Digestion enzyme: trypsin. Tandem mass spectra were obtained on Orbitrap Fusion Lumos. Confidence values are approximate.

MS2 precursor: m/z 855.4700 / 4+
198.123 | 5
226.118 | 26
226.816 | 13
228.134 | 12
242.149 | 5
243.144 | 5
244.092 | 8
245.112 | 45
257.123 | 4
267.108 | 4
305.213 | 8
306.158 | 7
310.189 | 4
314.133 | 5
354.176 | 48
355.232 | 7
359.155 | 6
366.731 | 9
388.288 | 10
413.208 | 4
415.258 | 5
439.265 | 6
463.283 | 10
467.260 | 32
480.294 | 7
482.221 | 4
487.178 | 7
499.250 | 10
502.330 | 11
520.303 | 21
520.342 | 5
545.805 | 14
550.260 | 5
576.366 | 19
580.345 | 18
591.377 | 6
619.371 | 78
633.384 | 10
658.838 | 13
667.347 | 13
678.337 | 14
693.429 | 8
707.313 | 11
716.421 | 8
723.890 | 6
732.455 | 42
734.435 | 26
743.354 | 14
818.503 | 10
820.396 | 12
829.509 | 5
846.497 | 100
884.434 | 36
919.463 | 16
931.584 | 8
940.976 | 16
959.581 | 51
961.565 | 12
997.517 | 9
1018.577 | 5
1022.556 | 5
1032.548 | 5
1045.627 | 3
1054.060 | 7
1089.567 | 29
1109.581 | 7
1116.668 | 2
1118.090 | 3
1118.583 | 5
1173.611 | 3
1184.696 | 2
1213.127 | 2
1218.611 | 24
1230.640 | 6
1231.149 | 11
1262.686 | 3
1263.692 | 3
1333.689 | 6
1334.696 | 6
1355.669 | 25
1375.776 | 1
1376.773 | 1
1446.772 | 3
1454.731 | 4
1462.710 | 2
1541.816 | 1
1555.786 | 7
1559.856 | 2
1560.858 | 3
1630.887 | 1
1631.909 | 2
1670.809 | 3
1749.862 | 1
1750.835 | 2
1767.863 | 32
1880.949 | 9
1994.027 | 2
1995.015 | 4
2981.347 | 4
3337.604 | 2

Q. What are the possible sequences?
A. (tmtpro)-GGTVLNIPQQLILPDTVHEGIVINSAEMR (prob. 98%)

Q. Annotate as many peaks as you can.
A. 198.123 (int(PQ-CO)), 226.118 (int(PQ)), 228.134 (int(LN)), 242.149 (int(QL)), 245.112 (y4-NH3++), 257.123 (int(QQ)), 267.108 (int(HE)), 305.213 (intact tag), 306.158 (y2+), 314.133 (int(PDT)), 354.176 (int(PQQ)), 355.232 (int(QLI)), 467.260 (int(IPQQ)), 520.303 (b3+), 550.260 (int(PDTVH)), 580.345 (int(PQQLI)), 591.377 (a4+), 619.371 (b4+), 678.337 (y12++), 693.429 (int(PQQLIL)), 707.313 (y6+), 732.455 (b5+), 818.503 (a6+), 820.396 (y7+), 846.497 (b6+), 884.434 (y16++), 919.463 (y8+), 931.584 (a7+), 940.976 (y17++), 959.581 (b7+), 997.517 (y18++), 1032.548 (y9+), 1054.060 (y19++), 1089.567 (y10+), 1109.581 (y20-NH3++), 1118.090 (y20++), 1118.583 (y20++ 13C), 1173.611 (y21-NH3++), 1184.696 (b9+), 1218.611 (y11+), 1230.640 (y22++), 1231.149 (y22++ 13C), 1355.669 (y12+), 1454.731 (y13+), 1555.786 (y14+), 1670.809 (y15+), 1749.862 (y16-H2O+), 1750.835 (y16-NH3+), 1767.863 (y16+), 1880.949 (y17+), 1994.027 (y18+)

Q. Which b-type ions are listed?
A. b3, b4, b5, b6, b7 and b9.

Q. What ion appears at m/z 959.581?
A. The peak at m/z 959.581 comes from b7+, that is, the first 7 residues (GGTVLNI), charge 1+.

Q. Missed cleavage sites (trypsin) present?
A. The peptide contains none.

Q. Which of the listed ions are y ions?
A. y2, y6, y7, y8, y9, y10, y11, y12, y13, y14, y15, y16, y17, y18, y19, y20 and y22.